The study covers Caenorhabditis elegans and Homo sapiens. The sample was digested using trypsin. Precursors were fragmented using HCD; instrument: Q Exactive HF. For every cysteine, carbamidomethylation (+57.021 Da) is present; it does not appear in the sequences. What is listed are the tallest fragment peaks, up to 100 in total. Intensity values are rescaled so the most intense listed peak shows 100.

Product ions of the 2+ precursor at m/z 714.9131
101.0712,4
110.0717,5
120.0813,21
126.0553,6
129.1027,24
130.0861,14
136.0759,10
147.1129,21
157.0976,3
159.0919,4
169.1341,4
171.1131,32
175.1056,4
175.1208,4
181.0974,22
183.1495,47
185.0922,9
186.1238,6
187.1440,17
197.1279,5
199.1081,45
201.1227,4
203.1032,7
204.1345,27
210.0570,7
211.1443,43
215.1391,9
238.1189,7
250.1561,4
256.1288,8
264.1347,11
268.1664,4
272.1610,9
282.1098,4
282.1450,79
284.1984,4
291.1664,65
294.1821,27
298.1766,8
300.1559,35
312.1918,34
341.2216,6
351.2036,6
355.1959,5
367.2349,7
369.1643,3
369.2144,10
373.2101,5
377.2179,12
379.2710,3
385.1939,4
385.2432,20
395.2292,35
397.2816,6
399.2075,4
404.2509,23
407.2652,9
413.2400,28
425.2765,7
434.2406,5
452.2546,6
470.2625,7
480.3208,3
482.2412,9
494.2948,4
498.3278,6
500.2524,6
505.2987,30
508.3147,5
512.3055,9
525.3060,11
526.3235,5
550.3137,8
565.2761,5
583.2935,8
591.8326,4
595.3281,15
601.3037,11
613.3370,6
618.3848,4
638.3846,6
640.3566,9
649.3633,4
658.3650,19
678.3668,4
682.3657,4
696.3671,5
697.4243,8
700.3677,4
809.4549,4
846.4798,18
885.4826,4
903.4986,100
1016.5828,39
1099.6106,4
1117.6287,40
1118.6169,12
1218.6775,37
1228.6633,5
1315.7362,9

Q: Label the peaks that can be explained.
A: 147.1129 = y1, 204.1345 = y2, 291.1664 = y3, 404.2509 = y4, 505.2987 = y5, 618.3848 = y6, 846.4798 = y8, 903.4986 = y9, 452.2546 = y9^2, 1016.5828 = y10, 1117.6287 = y11, 1218.6775 = y12, 1315.7362 = y13, 658.3650 = y13^2, 211.1443 = b2, 312.1918 = b3, 413.2400 = b4, 526.3235 = b5, 129.1027 = y1-H2O, 130.0861 = y1-NH3, 186.1238 = y2-H2O, 697.4243 = y7-H2O, 885.4826 = y9-H2O, 1099.6106 = y11-H2O, 550.3137 = y11-H2O^2, 649.3633 = y13-H2O^2, 294.1821 = b3-H2O, 395.2292 = b4-H2O, 508.3147 = b5-H2O, 183.1495 = a2, 284.1984 = a3, 385.2432 = a4, 498.3278 = a5, 171.1131 = int(IG), 181.0974 = int(PT-H2O), 185.0922 = int(TT-H2O), 187.1440 = int(TI-CO), 197.1279 = int(TI-H2O), 199.1081 = int(PT), 201.1227 = int(IS), 203.1032 = int(TT), 215.1391 = int(TI), 272.1610 = int(TIG), 282.1450 = int(PTT-H2O), 300.1559 = int(PTT), 373.2101 = int(TTIG), 399.2075 = int(IGMP), 425.2765 = int(PLTI), 470.2625 = int(PTTIG), 512.3055 = int(PLTIS), 601.3037 = int(PTTIGM)

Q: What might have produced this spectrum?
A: IPTTIGMPLTISGK
Confidence: 99%